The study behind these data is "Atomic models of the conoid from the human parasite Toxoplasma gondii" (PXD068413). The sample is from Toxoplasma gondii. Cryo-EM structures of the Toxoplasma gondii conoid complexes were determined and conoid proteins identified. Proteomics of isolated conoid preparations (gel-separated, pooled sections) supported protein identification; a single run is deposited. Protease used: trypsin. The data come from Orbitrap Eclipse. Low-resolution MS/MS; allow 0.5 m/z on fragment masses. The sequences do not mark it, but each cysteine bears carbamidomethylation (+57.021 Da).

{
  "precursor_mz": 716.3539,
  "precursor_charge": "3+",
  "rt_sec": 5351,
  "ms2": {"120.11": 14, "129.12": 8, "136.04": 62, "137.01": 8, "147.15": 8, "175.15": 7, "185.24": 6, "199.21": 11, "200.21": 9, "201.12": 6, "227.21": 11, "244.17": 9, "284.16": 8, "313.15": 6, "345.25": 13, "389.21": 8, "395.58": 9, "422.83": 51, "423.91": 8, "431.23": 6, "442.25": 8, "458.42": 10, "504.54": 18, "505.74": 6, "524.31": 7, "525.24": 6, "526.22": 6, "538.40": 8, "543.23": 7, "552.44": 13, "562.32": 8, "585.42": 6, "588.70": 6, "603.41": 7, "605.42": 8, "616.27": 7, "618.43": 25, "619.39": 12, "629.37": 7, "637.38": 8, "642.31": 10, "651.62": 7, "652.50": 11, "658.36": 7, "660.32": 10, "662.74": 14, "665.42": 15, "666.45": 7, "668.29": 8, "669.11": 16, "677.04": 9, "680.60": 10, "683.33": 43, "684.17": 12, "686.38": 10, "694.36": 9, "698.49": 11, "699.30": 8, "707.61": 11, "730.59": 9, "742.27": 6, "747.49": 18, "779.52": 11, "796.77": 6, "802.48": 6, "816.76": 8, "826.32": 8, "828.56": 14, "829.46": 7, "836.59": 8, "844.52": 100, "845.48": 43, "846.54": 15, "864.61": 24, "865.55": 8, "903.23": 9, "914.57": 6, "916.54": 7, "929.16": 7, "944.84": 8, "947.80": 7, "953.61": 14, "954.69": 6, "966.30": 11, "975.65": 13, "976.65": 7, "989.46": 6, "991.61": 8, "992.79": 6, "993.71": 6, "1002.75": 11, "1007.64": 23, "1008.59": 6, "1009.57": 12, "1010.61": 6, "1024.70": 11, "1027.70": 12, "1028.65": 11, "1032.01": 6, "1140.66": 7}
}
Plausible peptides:
#1 QALYPSFGYLYPEGTDGLR	very high
Mods: none
Monoisotopic mass: 2146.0371 Da
Precursor mass error: +1.3 ppm
Intensity explained: 41%
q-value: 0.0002
Neutral mass: 2146.040 Da
Marked peaks: {"844.52": "y8", "136.04": "imm Y", "422.83": "y8++", "845.48": "y8 iso1", "618.43": "y6", "864.61": "b8", "1007.64": "y9", "504.54": "y9++", "747.49": "y7", "120.11": "imm F", "345.25": "y3", "1009.57": "b9-H2O", "1027.70": "b9", "619.39": "y6 iso1", "652.50": "b11++", "660.32": "b6", "458.42": "b4-H2O", "865.55": "b8 iso1", "1140.66": "b10", "175.15": "y1", "1008.59": "y9 iso1", "313.15": "b3"}